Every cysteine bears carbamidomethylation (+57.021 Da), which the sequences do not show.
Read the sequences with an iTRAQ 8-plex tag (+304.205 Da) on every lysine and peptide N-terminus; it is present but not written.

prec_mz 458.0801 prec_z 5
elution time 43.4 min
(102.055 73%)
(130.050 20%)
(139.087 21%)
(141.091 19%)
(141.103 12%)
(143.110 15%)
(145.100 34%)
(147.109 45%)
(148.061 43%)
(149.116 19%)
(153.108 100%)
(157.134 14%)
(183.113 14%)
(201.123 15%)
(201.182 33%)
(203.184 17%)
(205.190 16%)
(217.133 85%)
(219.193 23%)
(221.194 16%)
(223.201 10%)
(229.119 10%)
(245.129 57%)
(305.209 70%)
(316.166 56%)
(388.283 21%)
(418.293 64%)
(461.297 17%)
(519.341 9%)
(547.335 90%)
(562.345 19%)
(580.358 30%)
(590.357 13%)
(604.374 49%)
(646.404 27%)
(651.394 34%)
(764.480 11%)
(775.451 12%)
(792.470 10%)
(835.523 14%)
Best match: IEVEKPFAIAKE
Confidence: 0.99
Competing matches: n/a
Error: -5.3 ppm
Backbone bonds with an ion: 10 of 11
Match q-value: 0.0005
Protein match: Peptidyl-prolyl cis-trans isomerase (PPIB, A0A8C2NNV8)
Neutral mass: 2285.364 Da
Order not shown by the fragments: P6-F7
Assignments:
148.061 y1
580.358 y2
651.394 y3
764.480 y4
835.523 y5
418.293 b1
547.335 b2
646.404 b3
775.451 b4
604.374 b5 2+
130.050 y1-H2O
562.345 y2-H2O
519.341 a2
316.166 internal PFA
102.055 immonium E
305.209 tag ion

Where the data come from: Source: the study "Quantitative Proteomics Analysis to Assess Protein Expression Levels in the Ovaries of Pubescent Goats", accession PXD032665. The sample analysed here came from Capra hircus. Proteins were proteolysed with trypsin. Measured on Q Exactive HF.